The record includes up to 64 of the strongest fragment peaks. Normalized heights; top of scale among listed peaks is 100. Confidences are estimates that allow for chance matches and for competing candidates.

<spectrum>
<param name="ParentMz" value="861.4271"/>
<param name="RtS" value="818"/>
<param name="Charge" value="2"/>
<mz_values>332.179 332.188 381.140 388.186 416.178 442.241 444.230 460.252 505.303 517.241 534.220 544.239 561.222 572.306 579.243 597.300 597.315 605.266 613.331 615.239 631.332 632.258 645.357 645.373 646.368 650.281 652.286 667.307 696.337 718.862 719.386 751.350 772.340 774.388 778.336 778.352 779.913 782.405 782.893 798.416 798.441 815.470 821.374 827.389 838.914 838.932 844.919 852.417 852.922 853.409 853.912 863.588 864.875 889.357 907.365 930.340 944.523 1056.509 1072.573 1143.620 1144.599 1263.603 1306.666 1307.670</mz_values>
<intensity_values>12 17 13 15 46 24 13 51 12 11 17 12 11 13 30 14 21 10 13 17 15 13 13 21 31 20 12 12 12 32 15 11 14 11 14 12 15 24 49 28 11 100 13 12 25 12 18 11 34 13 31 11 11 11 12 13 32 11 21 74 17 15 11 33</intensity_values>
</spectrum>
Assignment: TGQEYAQEGLK[Carbamidomethyl]QGQK
Assignment confidence: strong
PTMs: carbamidomethylation on K11
Molecular formula: C72H116N22O27
Theoretical neutral mass: 1720.8380 Da
Intensity explained: 47%
Backbone bonds with an ion: 9 of 14
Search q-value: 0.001
Identified fragments:
y3: 332.188
a4: 388.186
b4: 416.178
y4-H2O: 442.241
y4: 460.252
b5-H2O: 561.222
y10++: 572.306
b5: 579.243
b6-H2O: 632.258
y5: 645.373
b6: 650.281
b7: 778.336
y13++: 782.405
y7-NH3: 798.441
y7: 815.470
parent-H2O++: 852.417
parent-NH3++: 852.922
b8-H2O: 889.357
b8: 907.365
y8: 944.523
y9: 1072.573
y10: 1143.620
y11: 1306.666

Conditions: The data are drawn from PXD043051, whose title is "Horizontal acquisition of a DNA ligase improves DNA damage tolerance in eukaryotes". Sample species: Adineta vaga. Proteolysis: trypsin. The data come from timsTOF Pro.